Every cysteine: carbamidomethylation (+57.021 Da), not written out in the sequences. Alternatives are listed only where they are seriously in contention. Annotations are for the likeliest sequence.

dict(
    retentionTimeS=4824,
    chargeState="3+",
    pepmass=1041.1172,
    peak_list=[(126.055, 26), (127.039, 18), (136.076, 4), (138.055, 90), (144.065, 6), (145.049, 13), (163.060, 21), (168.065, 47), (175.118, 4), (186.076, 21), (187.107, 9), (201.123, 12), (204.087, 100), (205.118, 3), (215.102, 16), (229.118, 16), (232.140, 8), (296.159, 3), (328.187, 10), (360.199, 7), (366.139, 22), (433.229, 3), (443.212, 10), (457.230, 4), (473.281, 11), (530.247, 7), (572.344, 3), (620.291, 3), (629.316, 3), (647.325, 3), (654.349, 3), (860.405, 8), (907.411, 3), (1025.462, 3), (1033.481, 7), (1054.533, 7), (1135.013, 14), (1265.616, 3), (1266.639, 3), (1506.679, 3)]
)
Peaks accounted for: -
What it could be: unknown

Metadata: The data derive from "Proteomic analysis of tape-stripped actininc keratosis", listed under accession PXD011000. The origin of the sample is Homo sapiens. Recorded for this sample: material: skin stratum corneum (tape strip); clinical group: normal skin. Protein digestion was performed with trypsin. Measured on Q Exactive (HCD).